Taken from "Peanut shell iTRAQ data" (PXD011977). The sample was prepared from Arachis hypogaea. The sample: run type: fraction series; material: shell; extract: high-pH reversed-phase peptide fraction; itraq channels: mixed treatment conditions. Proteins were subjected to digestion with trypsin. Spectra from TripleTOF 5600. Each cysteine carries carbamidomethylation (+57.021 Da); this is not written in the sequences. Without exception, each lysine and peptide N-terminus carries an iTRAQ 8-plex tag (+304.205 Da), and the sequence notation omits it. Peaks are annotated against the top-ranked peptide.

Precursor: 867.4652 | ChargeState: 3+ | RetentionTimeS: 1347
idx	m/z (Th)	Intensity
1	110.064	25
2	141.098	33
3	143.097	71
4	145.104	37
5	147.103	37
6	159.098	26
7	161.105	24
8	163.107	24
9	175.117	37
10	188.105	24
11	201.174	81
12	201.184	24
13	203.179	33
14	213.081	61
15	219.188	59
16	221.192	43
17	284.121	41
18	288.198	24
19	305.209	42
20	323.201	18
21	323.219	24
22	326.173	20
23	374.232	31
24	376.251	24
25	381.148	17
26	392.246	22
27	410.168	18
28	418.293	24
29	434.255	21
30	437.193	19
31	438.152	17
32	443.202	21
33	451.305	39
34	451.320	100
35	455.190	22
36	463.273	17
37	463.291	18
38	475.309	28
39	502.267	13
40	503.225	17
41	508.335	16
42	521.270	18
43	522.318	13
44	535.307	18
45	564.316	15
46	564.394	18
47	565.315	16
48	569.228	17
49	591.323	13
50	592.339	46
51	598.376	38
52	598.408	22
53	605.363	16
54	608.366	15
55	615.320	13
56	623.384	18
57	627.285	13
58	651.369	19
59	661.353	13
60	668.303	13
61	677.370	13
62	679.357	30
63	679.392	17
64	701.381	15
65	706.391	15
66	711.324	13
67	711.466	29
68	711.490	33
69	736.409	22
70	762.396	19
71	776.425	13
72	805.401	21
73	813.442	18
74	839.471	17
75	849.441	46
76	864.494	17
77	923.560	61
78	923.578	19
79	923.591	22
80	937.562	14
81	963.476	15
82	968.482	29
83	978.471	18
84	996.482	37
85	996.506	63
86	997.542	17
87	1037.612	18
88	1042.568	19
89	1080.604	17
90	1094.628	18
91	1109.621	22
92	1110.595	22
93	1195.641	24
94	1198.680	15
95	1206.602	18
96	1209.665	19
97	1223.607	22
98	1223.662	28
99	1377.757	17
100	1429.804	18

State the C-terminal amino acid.
Lysine, written K.

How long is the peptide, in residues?
Length: 19 residues.

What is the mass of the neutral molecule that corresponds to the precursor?
It comes to 2599.374 Da, via (m/z − 1.00728) × 3.

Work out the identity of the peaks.
451.32 y1 +K
598.38 y2 +F
711.47 y3 +I
923.56 y5 +PD
1037.61 y6 +N
1094.63 y7 +G
1209.67 y8 +D
1377.76 y10 +PA
392.25 b1 +S
463.27 b2 +A
679.36 b4 +ES
996.48 b7 +TSE
1223.61 b9 +IN
996.51 y16-NH3++
661.35 b4-H2O
762.40 b5-H2O
849.44 b6-H2O
978.47 b7-H2O
1206.60 b9-NH3
968.48 a7
326.17 int(PDI)
455.19 int(PADGN)

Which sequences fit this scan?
{"SAESTSEINPADGNPDIFK": "99%"}

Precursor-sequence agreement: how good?
Calculated m/z 867.4482 implies an error of +19.6 ppm.

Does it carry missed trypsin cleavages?
Zero missed sites.

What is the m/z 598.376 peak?
The ion y2 accounts for m/z 598.376: the last 2 residues (FK), charge 1+.

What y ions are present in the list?
y1, y2, y3, y5, y6, y7, y8 and y10.